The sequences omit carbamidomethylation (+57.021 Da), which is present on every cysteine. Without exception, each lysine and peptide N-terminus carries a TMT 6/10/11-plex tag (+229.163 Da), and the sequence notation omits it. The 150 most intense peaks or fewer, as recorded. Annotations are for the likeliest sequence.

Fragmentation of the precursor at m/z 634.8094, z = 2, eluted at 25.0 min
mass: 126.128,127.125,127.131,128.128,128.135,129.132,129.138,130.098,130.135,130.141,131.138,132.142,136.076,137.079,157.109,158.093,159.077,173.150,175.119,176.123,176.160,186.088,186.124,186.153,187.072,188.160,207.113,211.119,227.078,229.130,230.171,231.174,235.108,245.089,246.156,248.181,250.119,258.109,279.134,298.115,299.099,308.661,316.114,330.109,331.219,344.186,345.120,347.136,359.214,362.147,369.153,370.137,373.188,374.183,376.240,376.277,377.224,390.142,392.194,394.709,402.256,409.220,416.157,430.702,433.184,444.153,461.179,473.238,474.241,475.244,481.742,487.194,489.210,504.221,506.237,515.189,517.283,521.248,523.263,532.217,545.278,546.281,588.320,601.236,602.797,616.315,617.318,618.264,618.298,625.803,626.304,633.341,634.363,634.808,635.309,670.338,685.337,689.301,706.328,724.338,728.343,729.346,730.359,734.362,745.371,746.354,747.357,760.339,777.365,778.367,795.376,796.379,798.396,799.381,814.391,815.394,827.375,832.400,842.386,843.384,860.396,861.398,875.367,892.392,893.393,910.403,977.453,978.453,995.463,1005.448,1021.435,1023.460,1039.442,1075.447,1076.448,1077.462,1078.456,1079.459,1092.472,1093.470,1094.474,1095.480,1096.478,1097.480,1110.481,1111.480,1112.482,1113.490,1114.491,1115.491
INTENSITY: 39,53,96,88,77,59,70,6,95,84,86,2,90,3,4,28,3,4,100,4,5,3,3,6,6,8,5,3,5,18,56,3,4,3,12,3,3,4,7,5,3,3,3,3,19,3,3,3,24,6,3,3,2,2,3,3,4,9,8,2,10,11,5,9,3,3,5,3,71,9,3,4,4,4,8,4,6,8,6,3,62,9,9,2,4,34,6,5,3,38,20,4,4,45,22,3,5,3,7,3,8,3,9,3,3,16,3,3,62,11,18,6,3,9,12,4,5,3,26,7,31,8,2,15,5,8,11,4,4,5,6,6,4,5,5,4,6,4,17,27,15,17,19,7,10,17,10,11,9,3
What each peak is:
| m/z | ion |
|---|---|
| 175.12 | y1 |
| 246.16 | y2 |
| 409.22 | y3 |
| 359.21 | b1 |
| 474.24 | b2 |
| 545.28 | b3 |
| 616.32 | b4 |
| 157.11 | y1-H2O |
| 158.09 | y1-NH3 |
| 229.13 | y2-NH3 |
| 392.19 | y3-NH3 |
| 506.24 | y4-H2O |
| 1005.45 | b7-H2O |
| 331.22 | a1 |
| 517.28 | a3 |
| 588.32 | a4 |
| 625.80 | prec-H2O²⁺ |
| 634.81 | prec²⁺ |
| 159.08 | DA-CO internal |
| 187.07 | DA internal |
| 207.11 | YA-CO internal |
| 235.11 | YA internal |
| 258.11 | DAA internal |
| 316.11 | AED internal |
| 136.08 | Imm-Y |
| 230.17 | tag ion |
| 126.13 | reporter |
| 127.13 | reporter |
| 127.13 | reporter |
| 128.13 | reporter |
| 128.14 | reporter |
| 129.13 | reporter |
| 129.14 | reporter |
| 130.14 | reporter |
| 130.14 | reporter |
| 131.14 | reporter |
| 132.14 | reporter iso1 |
| 137.08 | Imm-Y iso1 |
| 176.12 | y1 iso1 |
| 231.17 | tag ion iso1 |
| 475.24 | b2 iso1 |
| 546.28 | b3 iso1 |
| 617.32 | b4 iso1 |
| 626.30 | prec-H2O²⁺ iso1 |
| 635.31 | prec²⁺ iso1 |
Peptide candidates:
#1 EDAAEDYAR, probability 90%
PTMs: only the fixed ones | Backbone bonds with an ion: 7 of 8 | Taxon: Mus musculus | Neutral mass: 1267.604 Da

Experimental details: Origin (species): Mus musculus. Recorded for this sample: material: spinal cord, Triton X-100 insoluble fraction; extract: 0.5% Triton X-100 insoluble fraction. Enzyme: trypsin. MS/MS acquired on Orbitrap Fusion Lumos.